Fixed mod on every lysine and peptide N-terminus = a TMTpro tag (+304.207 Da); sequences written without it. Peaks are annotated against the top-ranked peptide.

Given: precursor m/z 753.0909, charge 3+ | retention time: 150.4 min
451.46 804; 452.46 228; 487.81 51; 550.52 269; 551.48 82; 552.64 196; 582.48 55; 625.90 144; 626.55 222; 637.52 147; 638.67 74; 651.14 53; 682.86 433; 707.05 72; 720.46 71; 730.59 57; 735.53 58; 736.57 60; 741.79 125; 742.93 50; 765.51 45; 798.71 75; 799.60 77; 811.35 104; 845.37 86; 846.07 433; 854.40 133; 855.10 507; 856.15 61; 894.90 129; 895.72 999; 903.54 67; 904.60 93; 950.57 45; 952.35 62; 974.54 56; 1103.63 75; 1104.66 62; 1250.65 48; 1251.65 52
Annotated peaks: y1 at 451.46; y2 at 550.52; y3 at 637.52; y4 at 765.51; y11++ at 798.71; b5 at 903.54; b6 at 974.54; b7 at 1103.63; b7++ at 552.64; b8 at 1250.65; b8++ at 625.90; b9++ at 682.86; b11++ at 811.35; b12++ or y12-H2O++ at 854.40; y5 or b13-H2O++ at 894.90; y1 isotope at 452.46; y2 isotope at 551.48; y3 isotope at 638.67; b7 isotope at 1104.66
Best candidate: DIEQIAEFLEQSVK, probability 0.99
Elemental formula: C89[13C]14H167N19[15N]4O32
Calculated mass: 2256.2499 Da
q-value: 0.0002
From protein: DNA ligase 1 (LIG1, P18858)
Location: 703-716
Neutral mass: 2256.251 Da

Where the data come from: The sample derives from Homo sapiens. Sample details: strain: HEK293T; material: cultured cells; extract: AHA-labelled newly synthesized proteins, streptavidin enrichment. The sample was digested using trypsin. Peptides were fragmented with CID and the spectra were recorded on Orbitrap Fusion Lumos. MS2 resolution: low (0.5 m/z tolerance).